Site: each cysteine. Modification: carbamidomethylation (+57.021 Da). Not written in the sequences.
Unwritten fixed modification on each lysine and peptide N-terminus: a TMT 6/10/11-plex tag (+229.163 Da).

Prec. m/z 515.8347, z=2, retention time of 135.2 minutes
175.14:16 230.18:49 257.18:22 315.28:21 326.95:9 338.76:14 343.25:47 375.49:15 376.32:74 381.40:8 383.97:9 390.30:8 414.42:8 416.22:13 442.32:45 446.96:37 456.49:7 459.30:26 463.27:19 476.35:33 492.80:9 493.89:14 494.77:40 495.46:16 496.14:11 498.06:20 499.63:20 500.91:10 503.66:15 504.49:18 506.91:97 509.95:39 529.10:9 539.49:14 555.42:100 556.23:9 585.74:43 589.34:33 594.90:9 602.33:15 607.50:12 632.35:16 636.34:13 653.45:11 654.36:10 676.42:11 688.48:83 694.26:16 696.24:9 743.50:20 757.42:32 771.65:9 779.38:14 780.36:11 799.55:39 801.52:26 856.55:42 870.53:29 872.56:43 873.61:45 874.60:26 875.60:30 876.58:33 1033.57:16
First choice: LVLPFGR
Reliability: confident
Modifications: only the fixed ones
Molecular formula: C47[13C]4H84N11[15N]O10
Calculated mass: 1029.6538 Da
Mass error: +1.0 ppm
Intensity explained: 19%
Bond coverage: 5 of 6
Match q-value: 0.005
Source protein: Fas-activated serine/threonine kinase (FASTK, Q14296)
Location: 280-286
Residues whose order the peaks leave open: P4-F5
Matched peaks:
175.14 16 unassigned
230.18 49 unassigned
257.18 22 unassigned
315.28 21 unassigned
326.95 9 unassigned
338.76 14 unassigned
343.25 47 b1
375.49 15 unassigned
376.32 74 unassigned
381.40 8 unassigned
383.97 9 unassigned
390.30 8 unassigned
414.42 8 unassigned
416.22 13 unassigned
442.32 45 b2
446.96 37 unassigned
456.49 7 unassigned
459.30 26 unassigned
463.27 19 unassigned
476.35 33 unassigned
492.80 9 unassigned
493.89 14 unassigned
494.77 40 unassigned
495.46 16 unassigned
496.14 11 unassigned
498.06 20 unassigned
499.63 20 unassigned
500.91 10 unassigned
503.66 15 unassigned
504.49 18 unassigned
506.91 97 unassigned
509.95 39 unassigned
529.10 9 unassigned
539.49 14 unassigned
555.42 100 b3
556.23 9 unassigned
585.74 43 unassigned
589.34 33 y5
594.90 9 unassigned
602.33 15 unassigned
607.50 12 unassigned
632.35 16 unassigned
636.34 13 unassigned
653.45 11 unassigned
654.36 10 unassigned
676.42 11 unassigned
688.48 83 unassigned
694.26 16 unassigned
696.24 9 unassigned
743.50 20 unassigned
757.42 32 unassigned
771.65 9 unassigned
779.38 14 unassigned
780.36 11 unassigned
799.55 39 b5
801.52 26 unassigned
856.55 42 b6
870.53 29 unassigned
872.56 43 unassigned
873.61 45 unassigned
874.60 26 unassigned
875.60 30 unassigned
876.58 33 unassigned
1033.57 16 unassigned

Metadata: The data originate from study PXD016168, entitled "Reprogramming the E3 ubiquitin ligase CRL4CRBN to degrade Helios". The sample derives from Homo sapiens. Recorded for this sample: run type: fraction series; strain: Jurkat; material: cells; health: T-cell acute lymphoblastic leukemia cell line; time: 4 hours; tmt channels: vehicle (DMSO) x3, ALV1 1 µM, ALV2 1 µM; fraction: 8. Proteolysis was carried out with trypsin. Instrument: Orbitrap Fusion Lumos, CID.